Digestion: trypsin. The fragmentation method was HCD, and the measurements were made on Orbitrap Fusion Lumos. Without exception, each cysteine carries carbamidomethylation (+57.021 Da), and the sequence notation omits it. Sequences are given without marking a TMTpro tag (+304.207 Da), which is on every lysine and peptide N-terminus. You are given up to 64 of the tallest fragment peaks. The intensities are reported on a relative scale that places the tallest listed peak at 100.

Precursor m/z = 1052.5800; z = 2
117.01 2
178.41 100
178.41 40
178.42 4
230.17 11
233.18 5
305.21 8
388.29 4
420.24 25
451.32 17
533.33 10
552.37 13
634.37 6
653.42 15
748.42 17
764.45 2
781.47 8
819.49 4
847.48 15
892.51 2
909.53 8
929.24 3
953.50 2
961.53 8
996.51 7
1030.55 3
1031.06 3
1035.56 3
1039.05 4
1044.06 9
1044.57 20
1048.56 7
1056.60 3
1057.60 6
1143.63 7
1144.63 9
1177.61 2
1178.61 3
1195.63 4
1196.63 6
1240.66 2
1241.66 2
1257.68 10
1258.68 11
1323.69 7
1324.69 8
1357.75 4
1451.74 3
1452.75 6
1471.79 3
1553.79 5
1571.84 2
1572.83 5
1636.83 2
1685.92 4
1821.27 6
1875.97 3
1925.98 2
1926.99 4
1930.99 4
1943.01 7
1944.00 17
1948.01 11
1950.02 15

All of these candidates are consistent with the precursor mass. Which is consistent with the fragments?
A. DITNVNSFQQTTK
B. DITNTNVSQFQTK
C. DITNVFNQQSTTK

A; DITNVNSFQQTTK.

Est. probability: 99%
Assigned peaks: 420.24 b1 | 1044.57 precursor-17^2 13C | 451.32 y1 | 748.42 b4 | 847.48 b5 | 653.42 y3 | 552.37 y2 | 1258.68 y8 13C | 1257.68 y8 | 533.33 b2 | 1144.63 y7 13C | 1044.06 precursor-17^2 | 781.47 y4 | 961.53 b6 | 1324.69 b9 13C | 909.53 y5 | 305.21 cleaved tag | 1143.63 y7 | 1048.56 b7 | 1323.69 b9 | 1196.63 b8 13C | 634.37 b3 | 819.49 a5 | 1195.63 b8 | 1056.60 y6 | 1030.55 b7-18 | 1451.74 b10 | 1636.83 b12-17 | 764.45 y4-17 | 892.51 y5-17 | 1571.84 y11 | 1177.61 b8-18